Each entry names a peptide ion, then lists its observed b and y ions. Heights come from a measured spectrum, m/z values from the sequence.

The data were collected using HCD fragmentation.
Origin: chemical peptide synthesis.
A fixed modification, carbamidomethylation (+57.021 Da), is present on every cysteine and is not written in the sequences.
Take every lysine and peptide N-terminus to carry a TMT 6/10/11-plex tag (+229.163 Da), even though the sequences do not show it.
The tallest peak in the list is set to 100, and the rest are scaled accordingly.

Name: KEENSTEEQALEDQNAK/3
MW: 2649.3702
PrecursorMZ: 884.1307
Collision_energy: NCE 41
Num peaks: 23
294.218 4 b1^2
358.739 22 b2^2
376.276 100 y1
423.260 16 b3^2
447.313 58 y2
480.282 33 b4^2
523.798 31 b5^2
561.356 58 y3
574.322 46 b6^2
587.428 18 b1
638.843 79 b7^2
703.364 88 b8^2
716.471 8 b2
767.393 65 b9^2
802.912 13 b10^2
804.441 46 y5
845.513 12 b3
933.484 28 y6
959.556 13 b4
1046.568 18 y7
1117.605 11 y8
1276.678 10 b7
1405.721 15 b8

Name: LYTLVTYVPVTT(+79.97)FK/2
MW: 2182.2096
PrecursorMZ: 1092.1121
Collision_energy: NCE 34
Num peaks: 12
343.254 56 b1
376.276 48 y1
506.318 34 b2
523.344 66 y2
607.365 55 b3
720.449 78 b4
819.518 100 b5
920.565 49 b6
1001.527 18 y6
1083.629 55 b7
1182.697 95 b8
1364.706 10 y9

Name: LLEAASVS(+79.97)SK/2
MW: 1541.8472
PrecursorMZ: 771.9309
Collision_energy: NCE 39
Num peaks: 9
343.254 100 b1
376.276 27 y1
456.338 46 b2
463.308 24 y2
585.381 73 b3
656.418 41 b4
727.455 31 b5
814.487 19 b6
913.556 3 b7

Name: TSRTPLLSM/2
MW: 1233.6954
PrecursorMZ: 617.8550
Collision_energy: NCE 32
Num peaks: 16
150.058 20 y1
237.090 55 y2
331.218 8 b1
338.203 10 b4^2
350.174 9 y3
443.271 44 b6^2
499.813 100 b7^2
543.329 77 b8^2
560.311 12 y5
574.351 12 b3
661.359 5 y6
675.399 6 b4
885.536 24 b6
904.492 19 y8
998.620 32 b7
1085.652 8 b8

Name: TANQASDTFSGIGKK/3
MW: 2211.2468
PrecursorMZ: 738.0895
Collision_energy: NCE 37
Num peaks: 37
331.218 37 b1
367.270 5 y2^2
376.276 36 y1
395.781 23 y3^2
402.255 30 b2
452.323 15 y4^2
480.834 30 y5^2
516.298 37 b3
524.350 32 y6^2
597.884 18 y7^2
644.357 56 b4
648.408 96 y8^2
705.922 14 y9^2
715.394 48 b5
733.534 13 y2
749.438 25 y10^2
784.956 31 y11^2
790.555 77 y3
802.426 20 b6
848.985 17 y12^2
903.639 13 y4
906.007 23 y13^2
917.453 100 b7
918.996 17 b14^2
941.525 37 y14^2
960.661 44 y5
1018.500 32 b8
1047.693 53 y6
1165.569 15 b9
1194.761 18 y7
1252.601 10 b10
1295.809 14 y8
1309.622 23 b11
1410.836 13 y9
1422.706 12 b12
1497.868 19 y10
1568.905 12 y11

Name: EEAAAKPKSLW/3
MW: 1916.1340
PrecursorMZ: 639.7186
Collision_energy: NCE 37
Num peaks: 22
205.097 8 y1
318.181 2 y2
359.213 44 b1
488.255 48 b2
529.816 79 b6^2
559.292 35 b3
608.895 12 y6^2
630.330 43 b4
644.413 13 y7^2
679.932 21 y8^2
701.367 33 b5
715.450 25 y9^2
756.971 4 b8^2
762.471 6 y4
779.971 35 y10^2
800.487 2 b9^2
857.029 3 b10^2
859.524 100 y5
1058.625 11 b6
1216.782 5 y6
1287.819 4 y7
1358.856 2 y8

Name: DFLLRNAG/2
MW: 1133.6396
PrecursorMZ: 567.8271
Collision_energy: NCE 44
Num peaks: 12
147.076 6 y2
261.119 4 y3
345.197 59 b1
417.220 10 y4
437.771 16 b5^2
492.266 79 b2
494.793 4 b6^2
530.305 10 y5
605.350 100 b3
643.389 9 y6
718.434 26 b4
790.457 74 y7

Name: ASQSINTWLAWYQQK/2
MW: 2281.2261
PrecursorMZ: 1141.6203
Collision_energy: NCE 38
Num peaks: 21
301.207 63 b1
376.276 100 y1
388.239 50 b2
504.334 79 y2
516.298 69 b3
603.330 100 b4
632.393 64 y3
716.414 45 b5
795.456 62 y4
830.457 54 b6
931.505 50 b7
981.536 41 y5
1052.573 39 y6
1117.584 30 b8
1165.657 17 y7
1230.668 25 b9
1301.705 20 b10
1351.736 7 y8
1452.784 2 y9
1487.784 3 b11
1566.827 3 y10

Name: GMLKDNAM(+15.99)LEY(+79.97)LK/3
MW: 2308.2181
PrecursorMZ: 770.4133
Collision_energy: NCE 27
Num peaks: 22
287.192 3 b1
376.276 22 y1
418.232 5 b2
444.791 6 b4^2
487.762 3 y5^2
489.360 8 y2
502.304 100 b5^2
531.316 2 b3
559.326 18 b6^2
561.279 1 y6^2
594.844 28 b7^2
668.362 33 b8^2
724.904 21 b9^2
732.389 17 y3
789.425 24 b10^2
861.432 6 y4
889.962 3 y10^2
910.940 5 b11^2
967.482 6 b12^2
974.516 9 y5
1121.552 2 y6
1306.632 9 y8